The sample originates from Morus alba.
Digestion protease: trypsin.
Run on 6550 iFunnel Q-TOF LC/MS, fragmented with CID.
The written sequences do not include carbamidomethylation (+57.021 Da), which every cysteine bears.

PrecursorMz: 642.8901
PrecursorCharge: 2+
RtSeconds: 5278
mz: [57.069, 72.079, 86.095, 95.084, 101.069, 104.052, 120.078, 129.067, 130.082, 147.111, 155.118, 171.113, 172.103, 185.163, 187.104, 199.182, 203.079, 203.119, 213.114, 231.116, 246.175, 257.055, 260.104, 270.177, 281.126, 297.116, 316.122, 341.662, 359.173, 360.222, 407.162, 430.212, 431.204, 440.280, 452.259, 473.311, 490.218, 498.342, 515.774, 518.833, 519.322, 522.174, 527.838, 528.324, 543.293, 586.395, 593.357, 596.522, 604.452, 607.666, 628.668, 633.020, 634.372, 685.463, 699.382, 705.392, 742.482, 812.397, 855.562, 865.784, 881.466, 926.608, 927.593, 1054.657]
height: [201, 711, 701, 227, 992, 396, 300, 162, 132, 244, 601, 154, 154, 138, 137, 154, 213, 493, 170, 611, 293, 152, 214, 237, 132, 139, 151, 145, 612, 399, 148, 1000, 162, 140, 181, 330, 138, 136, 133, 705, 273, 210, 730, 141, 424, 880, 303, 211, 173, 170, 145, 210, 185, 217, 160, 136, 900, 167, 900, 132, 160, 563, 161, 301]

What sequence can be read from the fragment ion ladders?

Converting the precursor at m/z 642.8901 (2+) to neutral mass gives 1283.766 Da.

y ladder, read from the C-terminal end, beginning with water plus a proton (19.018):
y1 147.111: +128.093 = K
y3 360.222: +213.111 = a gap that fits G + R, or N + V (order open)
y4 473.311: +113.089 = L/I
y5 586.395: +113.084 = L/I
y6 685.463: +99.068 = V
y7 742.482: +57.019 = G
y8 855.562: +113.080 = L/I
y9 926.608: +71.046 = A
y10 1054.657: +128.049 = Q
Last y ion to MH+: 230.12 = a gap that fits M + V (order open)

b ladder (N-terminus first), start = proton (1.007):
b2 231.116: +230.109 = a gap that fits E + T, or M + V (order open)
b3 359.173: +128.057 = Q
b4 430.212: +71.039 = A
b5 543.293: +113.081 = L/I
b? 699.382: +156.089 = a gap that fits R, or G + V (order open)

Result: [230.109]QALGVLL[213.111]K, incomplete where a mass is shown. Any L could be I.

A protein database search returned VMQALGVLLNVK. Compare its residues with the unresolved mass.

VM weighs 230.109, for the gap of 230.109.
NV weighs 213.111, for the gap of 213.111.
Peptide mass: 1283.764 Da (calculated).

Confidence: 99%
Fragment ions:
72.079	imm V
86.095	imm L/I
101.069	imm Q
104.052	imm M
147.111	y1
171.113	int. LG
203.119	a2
231.116	b2
260.104	int. MQ
359.173	b3
360.222	y3
430.212	b4
473.311	y4
519.322	y10-NH3++
527.838	y10++
543.293	b5
586.395	y5
593.357	y11++
634.372	prec-NH3++
685.463	y6
699.382	b7
742.482	y7
855.562	y8
926.608	y9
1054.657	y10